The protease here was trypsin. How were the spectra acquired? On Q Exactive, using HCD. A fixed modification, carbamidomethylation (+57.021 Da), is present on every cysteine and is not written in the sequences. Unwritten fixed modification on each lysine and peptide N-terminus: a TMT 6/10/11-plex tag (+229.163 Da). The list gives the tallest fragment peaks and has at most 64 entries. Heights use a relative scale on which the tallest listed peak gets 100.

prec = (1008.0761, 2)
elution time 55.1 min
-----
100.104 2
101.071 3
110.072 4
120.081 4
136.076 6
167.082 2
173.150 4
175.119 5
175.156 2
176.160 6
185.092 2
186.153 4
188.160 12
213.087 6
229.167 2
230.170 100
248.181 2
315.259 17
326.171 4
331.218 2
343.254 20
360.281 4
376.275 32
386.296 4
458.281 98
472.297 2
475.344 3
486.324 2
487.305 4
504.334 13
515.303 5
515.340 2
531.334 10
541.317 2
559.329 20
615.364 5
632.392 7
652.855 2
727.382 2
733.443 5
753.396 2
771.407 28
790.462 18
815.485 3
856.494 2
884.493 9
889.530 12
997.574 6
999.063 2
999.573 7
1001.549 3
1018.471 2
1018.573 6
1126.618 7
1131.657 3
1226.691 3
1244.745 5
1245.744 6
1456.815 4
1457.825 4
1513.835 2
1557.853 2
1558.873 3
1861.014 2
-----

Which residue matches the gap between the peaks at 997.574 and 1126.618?
The residue matching the gap of 129.044 is glutamate (E), residue mass 129.043.

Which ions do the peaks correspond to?
376.275 [y(1)] | 504.334 [y(2)] | 632.392 [y(3)] | 733.443 [y(4)] | 790.462 [y(5)] | 889.530 [y(6)] | 1018.573 [y(7)] | 1131.657 [y(8)] | 1244.745 [y(9)] | 1456.815 [y(11)] | 343.254 [b(1)] | 458.281 [b(2)] | 559.329 [b(3)] | 771.407 [b(5)] | 884.493 [b(6)] | 997.574 [b(7)] | 1126.618 [b(8)] | 486.324 [y(2)-H2O] | 487.305 [y(2)-NH3] | 615.364 [y(3)-NH3] | 1001.549 [y(7)-NH3] | 541.317 [b(3)-H2O] | 753.396 [b(5)-H2O] | 315.259 [a(1)] | 531.334 [a(3)] | 856.494 [a(6)] | 999.063 [parent-H2O 2+] | 185.092 [int PD-CO] | 213.087 [int PD] | 326.171 [int PDL] | 101.071 [Q immonium] | 230.170 [tag ion] | 1245.744 [y(9) isotope] | 1457.825 [y(11) isotope]

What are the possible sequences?
LDTPDLLEVGTQQK
Assignment confidence: secure, 99%